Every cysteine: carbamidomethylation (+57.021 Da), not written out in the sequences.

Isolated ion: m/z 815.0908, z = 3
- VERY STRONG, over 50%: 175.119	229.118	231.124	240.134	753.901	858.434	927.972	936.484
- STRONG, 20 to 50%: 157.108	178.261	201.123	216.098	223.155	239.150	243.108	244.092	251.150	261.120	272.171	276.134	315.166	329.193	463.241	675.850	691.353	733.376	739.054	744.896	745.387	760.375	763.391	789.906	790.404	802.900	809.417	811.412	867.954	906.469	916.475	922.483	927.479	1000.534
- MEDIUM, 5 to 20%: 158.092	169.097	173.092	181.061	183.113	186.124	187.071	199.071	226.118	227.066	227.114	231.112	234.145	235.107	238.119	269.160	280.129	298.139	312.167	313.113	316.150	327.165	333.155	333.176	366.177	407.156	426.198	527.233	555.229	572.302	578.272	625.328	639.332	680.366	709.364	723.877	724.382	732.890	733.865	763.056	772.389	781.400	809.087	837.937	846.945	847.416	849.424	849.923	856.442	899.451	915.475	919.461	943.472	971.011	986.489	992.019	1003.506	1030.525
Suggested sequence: LDSQKHIDFSLRSPYGGGRPGR - confident
Modifications: none
Protein match: Small ribosomal subunit protein uS4 (RPS9, P46781)
Organism: Homo sapiens
Observed mass: 2442.251 Da
Residues the ladder does not order: L1-D2, S10-R12, P14-R19, P20-G21
Annotation:
229.12,b2
927.97,y17-NH3^2
936.48,y17^2
175.12,y1
753.90,y14^2
691.35,b6-H2O
867.95,y16^2
745.39,y14-NH3^2
201.12,a2
329.19,y3
802.90,y15-NH3^2
739.05,y20^3
809.42,parent-NH3^3
916.48,y9
811.41,y15^2
157.11,y1-H2O
744.90,y14-H2O^2
927.48,y17-H2O^2
1000.53,y18^2
366.18,internal-HID
986.49,y10-NH3
1003.51,y10
992.02,y18-NH3^2
316.15,b3
919.46,b8-H2O
809.09,parent-H2O^3
426.20,b4-H2O
298.14,b3-H2O
709.36,b6
572.30,b5
680.37,y13^2
639.33,y7-NH3
312.17,y3-NH3
158.09,y1-NH3
899.45,y9-NH3

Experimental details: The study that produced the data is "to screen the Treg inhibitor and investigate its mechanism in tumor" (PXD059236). The sample under study is from Homo sapiens. The sample: strain: HEK293T expressing RUNX1-Clu-Myc; genotype: overexpression of RUNX1-Clu-Myc; treatment: MG132 then Lanatoside C; dose: MG132 5 µM; time: MG132 1 h, then Lanatoside C 6 h. Enzyme used for proteolysis: trypsin. Which instrument and fragmentation? Orbitrap Fusion Lumos and HCD.